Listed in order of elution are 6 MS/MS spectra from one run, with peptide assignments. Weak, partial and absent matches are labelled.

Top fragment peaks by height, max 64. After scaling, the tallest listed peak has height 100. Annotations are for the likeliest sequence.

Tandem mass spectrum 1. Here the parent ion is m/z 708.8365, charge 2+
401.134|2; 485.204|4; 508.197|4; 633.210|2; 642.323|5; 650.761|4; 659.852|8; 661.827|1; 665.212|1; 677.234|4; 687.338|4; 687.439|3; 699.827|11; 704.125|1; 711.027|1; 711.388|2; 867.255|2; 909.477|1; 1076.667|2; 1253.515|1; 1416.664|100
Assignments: 711.388 y_7; 909.477 y_9; 508.197 b_4; 659.852 precursor-H3PO4(2+); 699.827 precursor-H2O(2+); 1416.664 precursor
First choice: RS(+79.97)PSPTPTPGPSR
Match confidence: 0.40
Runners-up: RSPS(+79.97)PTPTPGPSR, 0.20
The fragments leave the site open.

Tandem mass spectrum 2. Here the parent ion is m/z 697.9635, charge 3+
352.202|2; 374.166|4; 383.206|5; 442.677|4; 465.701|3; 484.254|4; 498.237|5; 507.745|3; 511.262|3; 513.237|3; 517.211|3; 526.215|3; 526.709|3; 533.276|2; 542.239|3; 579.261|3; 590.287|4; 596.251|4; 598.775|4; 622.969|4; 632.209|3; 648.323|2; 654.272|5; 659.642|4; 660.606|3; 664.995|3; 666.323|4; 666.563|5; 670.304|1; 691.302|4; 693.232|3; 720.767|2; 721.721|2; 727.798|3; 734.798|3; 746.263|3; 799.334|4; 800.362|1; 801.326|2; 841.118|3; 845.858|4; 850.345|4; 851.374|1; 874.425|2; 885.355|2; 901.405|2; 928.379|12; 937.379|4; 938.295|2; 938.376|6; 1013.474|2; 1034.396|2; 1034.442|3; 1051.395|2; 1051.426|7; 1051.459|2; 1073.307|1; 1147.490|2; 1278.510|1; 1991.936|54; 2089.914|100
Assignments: 850.345 y_7; 937.379 y_8; 1051.426 y_9; 526.215 y_9(2+); 352.202 b_3; 799.334 b_7; 928.379 b_8; 801.326 b_14(2+); 1034.396 y_9-NH3; 517.211 y_9-H2O(2+); 1147.490 y_10-NH3; 727.798 b_13-H2O(2+)
First choice: TLHC(+57.02)EGTEINSDDEQESK
Match confidence: 0.90
Runners-up: none in contention
Molecular formula: C82H130N24O38S | Source protein: Condensin complex subunit 3 (NCAPG, Q9BPX3) | Protein's organism: Homo sapiens | Order taken from the database: T1-H3, C4-T7, D12-E14, Q15-K18

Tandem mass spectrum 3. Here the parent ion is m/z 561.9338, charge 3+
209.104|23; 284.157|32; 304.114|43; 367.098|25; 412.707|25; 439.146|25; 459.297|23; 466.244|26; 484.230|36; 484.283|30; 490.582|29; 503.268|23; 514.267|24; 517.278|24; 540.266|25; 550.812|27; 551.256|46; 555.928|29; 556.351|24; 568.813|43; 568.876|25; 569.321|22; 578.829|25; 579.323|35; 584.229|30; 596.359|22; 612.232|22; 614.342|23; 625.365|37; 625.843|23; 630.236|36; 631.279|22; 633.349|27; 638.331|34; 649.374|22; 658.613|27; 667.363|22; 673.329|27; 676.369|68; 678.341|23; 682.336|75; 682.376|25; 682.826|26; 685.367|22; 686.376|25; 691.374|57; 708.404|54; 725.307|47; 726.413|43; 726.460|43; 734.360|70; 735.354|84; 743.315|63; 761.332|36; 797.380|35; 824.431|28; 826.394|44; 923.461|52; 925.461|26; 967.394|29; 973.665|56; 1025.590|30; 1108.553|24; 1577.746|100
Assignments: 459.297 y_4; 556.351 y_5; 923.461 y_8; 734.360 y_13(2+); 304.114 b_3; 761.332 b_7; 625.365 y_6-H3PO4; 726.413 y_7-H3PO4; 682.336 y_12-NH3(2+); 685.367 y_13-H3PO4(2+); 630.236 b_6-H2O; 743.315 b_7-H2O; 555.928 precursor-H2O(3+)
First choice: SESQESLVTS(+79.97)PSKPK
Match confidence: 0.95
Runners-up: none in contention
Molecular formula: C67H115N18O30P | Source protein: Putative Polycomb group protein ASXL2 (ASXL2, Q76L83) | Protein's organism: Homo sapiens | Order taken from the database: S1-E2, Q4-L7, V8-S10, S12-K15

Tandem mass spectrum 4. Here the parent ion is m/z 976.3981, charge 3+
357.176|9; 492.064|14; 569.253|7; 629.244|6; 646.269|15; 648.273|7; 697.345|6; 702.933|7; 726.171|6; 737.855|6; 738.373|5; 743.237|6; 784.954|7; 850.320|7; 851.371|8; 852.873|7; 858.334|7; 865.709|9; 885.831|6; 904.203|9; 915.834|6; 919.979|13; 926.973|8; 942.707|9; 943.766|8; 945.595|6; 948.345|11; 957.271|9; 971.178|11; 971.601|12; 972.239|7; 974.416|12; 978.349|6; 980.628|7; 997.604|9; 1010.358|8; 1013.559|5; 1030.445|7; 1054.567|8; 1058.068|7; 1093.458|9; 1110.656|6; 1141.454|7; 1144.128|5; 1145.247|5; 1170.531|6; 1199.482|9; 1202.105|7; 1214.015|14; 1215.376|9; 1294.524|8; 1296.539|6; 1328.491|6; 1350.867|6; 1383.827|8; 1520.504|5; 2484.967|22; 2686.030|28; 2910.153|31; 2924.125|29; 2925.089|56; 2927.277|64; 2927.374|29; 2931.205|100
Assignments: 1141.454 y_20(2+); 2686.030 y_24; 357.176 b_3; 646.269 b_6; 858.334 b_8; 1328.491 b_24(2+); 1294.524 y_24-H3PO4(2+); 629.244 b_6-NH3; 1030.445 b_20-H3PO4(2+)
First choice: LQDSSDPDTGSEEEGSSRLS(+79.97)PPHS(+79.97)PR
Match confidence: 0.25
Runners-up: LQDSSDPDTGSEEEGSS(+79.97)RLSPPHS(+79.97)PR, 0.05; LQDSSDPDTGSEEEGS(+79.97)SRLSPPHS(+79.97)PR, 0.05; LQDSSDPDTGS(+79.97)EEEGSSRLSPPHS(+79.97)PR, 0.05
The fragments leave the site open.

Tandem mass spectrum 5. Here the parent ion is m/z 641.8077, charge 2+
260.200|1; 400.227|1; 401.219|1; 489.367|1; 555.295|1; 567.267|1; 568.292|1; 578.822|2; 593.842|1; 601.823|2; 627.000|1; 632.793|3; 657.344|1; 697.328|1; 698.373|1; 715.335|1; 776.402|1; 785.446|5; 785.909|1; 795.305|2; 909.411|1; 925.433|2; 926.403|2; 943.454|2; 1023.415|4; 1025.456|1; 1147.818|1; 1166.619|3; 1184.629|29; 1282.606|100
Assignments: 260.200 y_2; 785.446 y_7; 795.305 b_7; 1023.415 b_9; 568.292 b_6-H3PO4; 697.328 b_7-H3PO4; 925.433 b_9-H3PO4; 632.793 precursor-H2O(2+); 1282.606 precursor
First choice: RSSS(+79.97)PAELDLK
Match confidence: 0.60
Runners-up: RSS(+79.97)SPAELDLK, 0.15; RS(+79.97)SSPAELDLK, 0.15
The fragments leave the site open.
Source protein: Ral GTPase-activating protein subunit alpha-2 (RALGAPA2, Q2PPJ7) | Protein's organism: Homo sapiens

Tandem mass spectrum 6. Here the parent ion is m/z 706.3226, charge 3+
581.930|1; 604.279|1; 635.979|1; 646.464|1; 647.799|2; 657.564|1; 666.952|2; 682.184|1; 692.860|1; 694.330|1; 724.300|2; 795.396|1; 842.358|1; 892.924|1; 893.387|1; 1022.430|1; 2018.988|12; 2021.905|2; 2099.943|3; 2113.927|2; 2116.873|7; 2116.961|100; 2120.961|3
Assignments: 1022.430 y_9; 604.279 y_11(2+); 647.799 y_12(2+); 724.300 b_6; 893.387 b_8-NH3; 2116.961 precursor
First choice: RTS(+79.97)LGEVSKGDTMENLDGK
Match confidence: 0.40
Runners-up: RT(+79.97)SLGEVSKGDTMENLDGK, 0.15
The fragments leave the site open.

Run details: This one is from Homo sapiens. Sample conditions: strain: HEK293T; material: cell lysate; extract: TiO2 phosphopeptide enrichment; genotype: GFP only (control). Cleavage enzyme: trypsin.